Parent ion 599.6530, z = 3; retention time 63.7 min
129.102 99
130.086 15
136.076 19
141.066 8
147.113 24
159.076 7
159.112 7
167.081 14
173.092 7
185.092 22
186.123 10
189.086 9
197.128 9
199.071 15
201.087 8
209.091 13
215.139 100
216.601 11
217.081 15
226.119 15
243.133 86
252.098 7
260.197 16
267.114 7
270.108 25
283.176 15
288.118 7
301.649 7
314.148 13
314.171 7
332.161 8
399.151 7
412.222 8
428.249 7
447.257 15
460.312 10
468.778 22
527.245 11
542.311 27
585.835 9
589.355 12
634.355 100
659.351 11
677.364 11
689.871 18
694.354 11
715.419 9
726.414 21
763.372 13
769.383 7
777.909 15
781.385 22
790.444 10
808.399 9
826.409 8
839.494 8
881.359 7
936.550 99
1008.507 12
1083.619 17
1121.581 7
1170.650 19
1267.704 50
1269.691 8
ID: IEASEPSFPLHESILK, confident, 99%
Modified residues: none
Monoisotopic mass: 1795.9356 Da
Cleavages seen: 12 of 15
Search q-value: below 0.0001
Source protein: Lamina-associated polypeptide 2, isoforms alpha/zeta (Tmpo, Q61033)
Neutral mass: 1795.937 Da
Identified fragments:
129.102: y(1)-H2O
130.086: y(1)-NH3
141.066: int(AS-H2O)
147.113: y(1)
159.076: int(AS)
167.081: int(PS-H2O)
173.092: int(EA-CO)
185.092: int(PS)
189.086: int(SE-CO)
199.071: int(SE-H2O)
201.087: int(EA)
215.139: a(2)
217.081: int(SE)
243.133: b(2)
260.197: y(2)
270.108: int(EAS-H2O)
288.118: int(EAS)
314.148: int(PSF-H2O)
314.171: b(3)
332.161: int(PSF)
460.312: y(4)
468.778: y(8)++
542.311: y(9)++
589.355: y(5)
634.355: y(11)++
677.364: int(PLHESI)
689.871: y(12)-H2O++
726.414: y(6)
769.383: b(14)++
777.909: y(14)++
839.494: y(7)
936.550: y(8)
1083.619: y(9)
1170.650: y(10)
1267.704: y(11)

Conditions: The sample is from Mus musculus. The sample: strain: NRAS-mutated mouse melanoma cells; material: cultured melanoma cells; medium: HAM F-12 with 10% fetal bovine serum; extract: anti-ARAF immunoprecipitation, on-bead tryptic digest. Digestion protease: trypsin. MS2 spectra: HCD, acquired on Q Exactive HF-X.